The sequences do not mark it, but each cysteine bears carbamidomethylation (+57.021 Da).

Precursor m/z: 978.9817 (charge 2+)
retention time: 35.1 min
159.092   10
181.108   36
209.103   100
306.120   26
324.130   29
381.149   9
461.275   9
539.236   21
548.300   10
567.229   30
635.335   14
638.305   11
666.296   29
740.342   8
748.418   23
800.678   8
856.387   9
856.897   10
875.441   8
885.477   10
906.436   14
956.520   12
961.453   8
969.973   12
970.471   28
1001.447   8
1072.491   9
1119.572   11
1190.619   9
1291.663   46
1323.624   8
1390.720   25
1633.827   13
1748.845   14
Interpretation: HADGWVTAYAHLSSTNVK [0.99]
Molecular formula: C87H129N25O27; Theoretical neutral mass: 1955.9490 Da; Mass error: -0.1 ppm; Explained intensity: 90%; Measured neutral mass: 1955.949 Da; Order not fixed by the main ion series: H1-A2, T15-N16, V17-K18
Matched peaks:
mz,ion
209.103,b2+
1291.663,y12+
181.108,a2+
567.229,b5+
666.296,b6+
324.130,b3+
970.471,parent-NH3++
306.120,b3-H2O+
1390.720,y13+
748.418,y7+
539.236,a5+
635.335,y6+
1748.845,y16+
1633.827,y15+
969.973,parent-H2O++
956.520,y9+
1119.572,y10+
638.305,a6+
548.300,y5+
885.477,y8+
159.092,W immonium
1190.619,y11+
1072.491,b10+
461.275,y4+
381.149,b4+
856.387,b16++
1001.447,b9+

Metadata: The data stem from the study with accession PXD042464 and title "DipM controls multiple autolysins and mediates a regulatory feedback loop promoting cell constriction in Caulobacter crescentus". Organism of origin: Caulobacter vibrioides. The study maps protein interaction partners of the cell-division regulator DipM and its autolysin targets in Caulobacter crescentus by crosslinking co-immunoprecipitation and mass spectrometry. These runs belong to the SdpA-FLAG bait experiment, in which the FLAG-tagged lytic transglycosylase SdpA is compared with an untagged SdpA control strain. The sample: strain: NA1000 derivative; material: cells; extract: anti-FLAG co-immunoprecipitation after formaldehyde crosslinking. Digest: trypsin. Instrument: Q Exactive Plus, HCD.